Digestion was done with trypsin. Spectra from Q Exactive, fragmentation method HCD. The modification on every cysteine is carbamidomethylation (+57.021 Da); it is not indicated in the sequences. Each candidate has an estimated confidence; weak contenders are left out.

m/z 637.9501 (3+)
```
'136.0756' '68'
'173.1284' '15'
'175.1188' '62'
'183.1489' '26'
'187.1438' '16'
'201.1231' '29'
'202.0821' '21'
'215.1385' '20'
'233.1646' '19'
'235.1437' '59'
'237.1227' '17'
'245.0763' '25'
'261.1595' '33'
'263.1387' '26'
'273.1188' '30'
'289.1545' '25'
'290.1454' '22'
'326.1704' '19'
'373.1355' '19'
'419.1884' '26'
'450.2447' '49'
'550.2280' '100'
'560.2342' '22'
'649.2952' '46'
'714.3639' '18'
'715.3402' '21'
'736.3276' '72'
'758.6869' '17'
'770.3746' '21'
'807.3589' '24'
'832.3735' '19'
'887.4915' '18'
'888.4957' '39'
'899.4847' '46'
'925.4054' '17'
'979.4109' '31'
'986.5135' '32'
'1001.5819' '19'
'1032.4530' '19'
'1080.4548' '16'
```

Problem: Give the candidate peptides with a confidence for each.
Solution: YVTYSAFTGDASVMEDR [99%]

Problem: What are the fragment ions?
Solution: 175.12 y1 | 290.15 y2 | 419.19 y3 | 550.23 y4 | 649.30 y5 | 736.33 y6 | 807.36 y7 | 979.41 y9 | 1080.45 y10 | 263.14 b2 | 273.12 y2-NH3 | 235.14 a2 | 173.13 int(VT-CO) | 201.12 int(VT) | 245.08 int(ED) | 136.08 Imm-Y